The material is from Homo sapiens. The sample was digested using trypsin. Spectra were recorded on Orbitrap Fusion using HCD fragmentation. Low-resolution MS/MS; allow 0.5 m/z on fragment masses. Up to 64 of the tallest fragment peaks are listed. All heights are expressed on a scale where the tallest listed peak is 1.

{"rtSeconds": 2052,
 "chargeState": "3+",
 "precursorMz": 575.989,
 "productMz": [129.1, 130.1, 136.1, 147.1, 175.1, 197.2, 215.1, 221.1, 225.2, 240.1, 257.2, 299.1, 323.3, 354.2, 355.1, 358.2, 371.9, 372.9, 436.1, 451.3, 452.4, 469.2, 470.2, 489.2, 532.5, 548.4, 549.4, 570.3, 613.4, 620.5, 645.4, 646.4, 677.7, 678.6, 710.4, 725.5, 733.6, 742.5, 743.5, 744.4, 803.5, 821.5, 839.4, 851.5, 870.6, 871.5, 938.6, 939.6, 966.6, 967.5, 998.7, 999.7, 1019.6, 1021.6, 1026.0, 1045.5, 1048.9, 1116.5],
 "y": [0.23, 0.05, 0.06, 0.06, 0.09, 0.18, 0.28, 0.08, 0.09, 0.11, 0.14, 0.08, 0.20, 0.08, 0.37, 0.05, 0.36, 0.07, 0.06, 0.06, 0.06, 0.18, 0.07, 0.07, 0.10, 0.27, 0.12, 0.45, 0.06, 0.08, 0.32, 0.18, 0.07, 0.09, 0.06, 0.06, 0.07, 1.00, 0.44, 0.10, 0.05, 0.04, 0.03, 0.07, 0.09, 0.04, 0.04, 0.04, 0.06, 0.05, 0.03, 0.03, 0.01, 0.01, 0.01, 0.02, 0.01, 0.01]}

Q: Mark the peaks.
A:
136.1,immonium Y
175.1,y1
215.1,a2
225.2,b2-18
323.3,y5^2
354.2,b3-18
371.9,y6^2
436.1,y7^2
451.3,y3
469.2,b4-18
470.2,b4-18 isotope
532.5,b9-18^2
548.4,y4
549.4,y4 isotope
570.3,precursor-18^3
620.5,y10^2
645.4,y5
646.4,y5 isotope
710.4,b6-18
725.5,y6-17
733.6,y12-18^2
742.5,y6 or y12^2
870.6,y7
871.5,y7 isotope
966.6,b8-18
998.7,y8

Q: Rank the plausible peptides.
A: ELEDLQKKPPPYLR
Estimated probability: 99%

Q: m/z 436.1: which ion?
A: That's y7^2 at m/z 436.1, in other words the last 7 residues (KPPPYLR), charge 2+.

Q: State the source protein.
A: Ubiquitin/ISG15-conjugating enzyme E2 L6 (UBE2L6, O14933), residues 10 to 23.